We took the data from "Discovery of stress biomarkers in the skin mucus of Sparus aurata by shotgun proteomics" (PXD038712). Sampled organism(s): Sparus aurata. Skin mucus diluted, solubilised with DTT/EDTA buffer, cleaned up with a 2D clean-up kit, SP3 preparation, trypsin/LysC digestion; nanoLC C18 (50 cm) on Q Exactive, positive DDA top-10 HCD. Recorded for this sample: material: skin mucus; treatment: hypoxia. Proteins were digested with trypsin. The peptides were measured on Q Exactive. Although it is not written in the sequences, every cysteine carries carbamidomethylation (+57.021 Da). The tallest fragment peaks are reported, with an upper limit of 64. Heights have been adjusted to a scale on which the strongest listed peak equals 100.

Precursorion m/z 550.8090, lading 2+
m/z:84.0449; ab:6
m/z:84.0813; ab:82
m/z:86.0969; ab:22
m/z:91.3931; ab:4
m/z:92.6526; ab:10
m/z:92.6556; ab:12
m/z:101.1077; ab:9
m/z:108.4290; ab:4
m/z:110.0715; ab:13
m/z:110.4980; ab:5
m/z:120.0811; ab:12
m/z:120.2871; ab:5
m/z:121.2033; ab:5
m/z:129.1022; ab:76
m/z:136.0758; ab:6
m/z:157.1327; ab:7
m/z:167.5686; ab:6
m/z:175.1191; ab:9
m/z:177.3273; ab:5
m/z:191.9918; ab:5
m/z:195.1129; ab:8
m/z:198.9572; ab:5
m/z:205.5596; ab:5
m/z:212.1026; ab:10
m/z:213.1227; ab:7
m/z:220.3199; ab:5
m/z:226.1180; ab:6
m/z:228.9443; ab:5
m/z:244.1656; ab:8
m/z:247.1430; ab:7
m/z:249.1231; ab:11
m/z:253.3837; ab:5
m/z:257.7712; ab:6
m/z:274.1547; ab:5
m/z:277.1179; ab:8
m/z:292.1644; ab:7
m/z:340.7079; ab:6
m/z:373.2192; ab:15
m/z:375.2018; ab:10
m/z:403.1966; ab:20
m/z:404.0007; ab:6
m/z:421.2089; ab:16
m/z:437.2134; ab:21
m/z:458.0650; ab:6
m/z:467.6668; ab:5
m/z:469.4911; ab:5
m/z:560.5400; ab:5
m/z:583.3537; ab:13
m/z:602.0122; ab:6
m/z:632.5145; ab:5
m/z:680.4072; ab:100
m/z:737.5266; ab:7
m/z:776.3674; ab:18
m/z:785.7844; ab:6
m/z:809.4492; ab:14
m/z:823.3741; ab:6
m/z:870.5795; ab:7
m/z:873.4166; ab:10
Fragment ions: y1+ at 175.1191; y3+ at 373.2192; y5+ at 583.3537; y6+ at 680.4072; y6++ at 340.7079; y7+ at 809.4492; b2+ at 292.1644; b3+ at 421.2089; b2-H2O+ at 274.1547; b3-H2O+ at 403.1966; a1+ at 101.1077; immonium E-H2O at 84.0449; immonium K-NH3 at 84.0813; immonium L/I at 86.0969; immonium Y at 136.0758
Potential peptides:
- KYEPPIPTR [confident]
Modified residues: none | Molecular formula: C51H81N13O14 | Precursor error: +0.8 ppm | Matched intensity: 46% | Backbone bonds with an ion: 5 of 8 | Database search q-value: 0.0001 | Protein: 26S proteasome regulatory subunit 4 (PSMC1, A0A671VLR0) | Location: 36-44 | Neutral mass: 1099.603 Da | Residues the ladder does not order: K1-Y2, P5-I6, P7-T8